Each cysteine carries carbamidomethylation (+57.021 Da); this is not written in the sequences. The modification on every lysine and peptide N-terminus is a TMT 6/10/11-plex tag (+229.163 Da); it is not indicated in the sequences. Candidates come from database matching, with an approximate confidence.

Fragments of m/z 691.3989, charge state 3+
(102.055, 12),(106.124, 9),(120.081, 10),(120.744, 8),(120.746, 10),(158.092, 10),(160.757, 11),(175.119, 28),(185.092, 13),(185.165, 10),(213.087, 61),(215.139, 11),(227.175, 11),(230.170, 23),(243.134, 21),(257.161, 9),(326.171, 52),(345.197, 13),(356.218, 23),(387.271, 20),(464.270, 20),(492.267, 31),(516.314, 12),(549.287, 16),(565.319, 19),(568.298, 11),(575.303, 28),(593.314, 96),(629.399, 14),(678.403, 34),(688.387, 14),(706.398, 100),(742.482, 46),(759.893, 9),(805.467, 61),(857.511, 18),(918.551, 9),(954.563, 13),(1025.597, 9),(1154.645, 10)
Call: DFTLVLEAPDLLEIVR
Match probability: 0.99
Calculated monoisotopic mass: 2071.1768 Da; Matched intensity: 92%; Source protein: Precocious dissociation of sisters 5, isoform A (pds5, A1Z8S6); Taxon: Drosophila melanogaster; Neutral mass: 2071.175 Da
Assignments: 102.055 (immonium E); 120.081 (immonium F); 158.092 (y1-NH3); 175.119 (y1); 185.092 (internal-PD-CO); 213.087 (internal-PD); 215.139 (internal-TL); 227.175 (internal-LL); 230.170 (intact tag); 243.134 (internal-LE); 257.161 (y2-NH3); 326.171 (internal-PDL); 345.197 (b1); 356.218 (internal-LLE); 387.271 (y3); 464.270 (a2); 492.267 (b2); 516.314 (y4); 565.319 (a3); 568.298 (internal-PDLLE); 575.303 (b3-H2O); 593.314 (b3); 629.399 (y5); 678.403 (a4); 688.387 (b4-H2O); 706.398 (b4); 742.482 (y6); 805.467 (b5); 857.511 (y7); 918.551 (b6); 954.563 (y8); 1025.597 (y9); 1154.645 (y10)

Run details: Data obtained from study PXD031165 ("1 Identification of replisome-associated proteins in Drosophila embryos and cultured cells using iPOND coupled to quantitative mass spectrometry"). The origin of the sample is Drosophila melanogaster. The sample: material: whole embryos; time: 3-5 h after egg laying (post-MZT); extract: iPOND streptavidin pull-down of EdU-labelled nascent chromatin; multiplexed conditions: EdU pulse and thymidine chase replicates. Proteolytic enzyme: trypsin. The spectra were recorded with HCD fragmentation.